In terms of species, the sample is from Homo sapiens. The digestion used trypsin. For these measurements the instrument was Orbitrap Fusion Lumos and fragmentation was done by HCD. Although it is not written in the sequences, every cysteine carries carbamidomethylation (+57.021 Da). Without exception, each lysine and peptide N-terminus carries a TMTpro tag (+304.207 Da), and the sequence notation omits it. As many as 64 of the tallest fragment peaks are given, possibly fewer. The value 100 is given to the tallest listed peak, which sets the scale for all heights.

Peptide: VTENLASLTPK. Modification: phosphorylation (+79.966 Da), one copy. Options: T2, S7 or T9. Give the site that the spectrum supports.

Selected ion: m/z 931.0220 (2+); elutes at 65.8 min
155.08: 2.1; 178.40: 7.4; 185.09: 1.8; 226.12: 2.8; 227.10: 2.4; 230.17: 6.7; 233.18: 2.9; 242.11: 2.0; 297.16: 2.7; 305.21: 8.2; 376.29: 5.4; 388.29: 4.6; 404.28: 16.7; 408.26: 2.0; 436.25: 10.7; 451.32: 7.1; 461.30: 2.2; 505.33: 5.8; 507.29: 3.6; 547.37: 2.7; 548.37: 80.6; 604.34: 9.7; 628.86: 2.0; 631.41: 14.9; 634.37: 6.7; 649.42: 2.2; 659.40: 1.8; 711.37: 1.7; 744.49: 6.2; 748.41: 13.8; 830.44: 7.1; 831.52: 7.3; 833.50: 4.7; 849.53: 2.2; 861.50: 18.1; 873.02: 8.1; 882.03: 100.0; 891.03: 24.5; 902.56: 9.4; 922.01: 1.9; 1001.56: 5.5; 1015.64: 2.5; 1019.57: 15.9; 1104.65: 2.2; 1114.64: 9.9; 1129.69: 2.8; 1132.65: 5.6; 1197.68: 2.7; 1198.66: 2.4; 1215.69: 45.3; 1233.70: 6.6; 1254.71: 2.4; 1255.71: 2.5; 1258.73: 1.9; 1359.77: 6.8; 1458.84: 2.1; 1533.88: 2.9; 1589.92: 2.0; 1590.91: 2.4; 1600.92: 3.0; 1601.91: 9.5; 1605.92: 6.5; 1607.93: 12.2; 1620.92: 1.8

The modification resides on T9; written in full, VTENLASLT[Phospho]PK. b7 at 1019.57 and b8 at 1132.65: consistent with T9, not with S7. The site that agrees with b4 at 748.41, b5 at 861.50 and b7 at 1019.57 is T9 and not T2.

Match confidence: very high, 99%
Peak assignments:
305.21,whole tag
376.29,a1
404.28,b1
451.32,y1
505.33,b2
548.37,y2
631.41,y3-H3PO4
634.37,b3
711.37,y3-H2O
744.49,y4-H3PO4
748.41,b4
831.52,y5-H3PO4
833.50,a5
861.50,b5
882.03,prec-H3PO4²⁺
902.56,y6-H3PO4
922.01,prec-H2O²⁺
1001.56,b7-H2O
1015.64,y7-H3PO4
1019.57,b7
1104.65,a8
1114.64,b8-H2O
1129.69,y8-H3PO4
1132.65,b8
1215.69,b9-H3PO4
1258.73,y9-H3PO4
1359.77,y10-H3PO4